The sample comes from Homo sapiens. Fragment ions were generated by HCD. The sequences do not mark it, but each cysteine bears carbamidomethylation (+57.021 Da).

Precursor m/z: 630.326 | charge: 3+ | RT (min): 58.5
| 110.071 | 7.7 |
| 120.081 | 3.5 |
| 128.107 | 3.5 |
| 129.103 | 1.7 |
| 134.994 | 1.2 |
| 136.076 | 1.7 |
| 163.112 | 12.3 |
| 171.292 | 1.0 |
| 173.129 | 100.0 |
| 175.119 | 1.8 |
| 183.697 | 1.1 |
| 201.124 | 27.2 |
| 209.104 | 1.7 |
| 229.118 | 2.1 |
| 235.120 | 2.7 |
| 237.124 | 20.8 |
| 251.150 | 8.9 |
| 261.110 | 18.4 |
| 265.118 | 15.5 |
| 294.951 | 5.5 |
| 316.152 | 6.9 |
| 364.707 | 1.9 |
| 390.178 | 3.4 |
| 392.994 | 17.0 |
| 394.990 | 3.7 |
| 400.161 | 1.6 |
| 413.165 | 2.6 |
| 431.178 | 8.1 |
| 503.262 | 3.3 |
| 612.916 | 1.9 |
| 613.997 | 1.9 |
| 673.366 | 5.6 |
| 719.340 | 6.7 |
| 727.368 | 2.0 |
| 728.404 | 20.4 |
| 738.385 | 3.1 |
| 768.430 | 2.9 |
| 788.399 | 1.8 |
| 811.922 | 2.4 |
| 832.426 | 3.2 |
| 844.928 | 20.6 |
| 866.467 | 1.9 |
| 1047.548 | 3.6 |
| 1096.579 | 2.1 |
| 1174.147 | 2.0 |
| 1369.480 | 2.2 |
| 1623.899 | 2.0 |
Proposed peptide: SIDDIGGALSKLSELHAY - high
Modified residues: none
Molecular formula: C83H133N21O29
Theoretical neutral mass: 1887.9578 Da
Share of listed intensity explained: 57%
Bond coverage: 9 of 17
Source protein: Hemoglobin subunit zeta (HBZ, P02008)
Protein positions: 73-90
Protein's organism: Homo sapiens
Stretches of unproven order: S1-I2, G6-L9, S10-K11, S13-E14, H16-Y18
Explained peaks: 110.07 (imm(H)), 136.08 (imm(Y)), 173.13 (a(2)), 201.12 (b(2)), 209.10 (int. HA), 229.12 (int. ID), 251.15 (int. LH), 316.15 (b(3)), 390.18 (y(3)), 413.17 (b(4)-H2O), 431.18 (b(4)), 503.26 (y(4)), 673.37 (y(13)++), 719.34 (y(6)), 832.43 (y(7)), 844.93 (y(16)++), 1047.55 (y(9))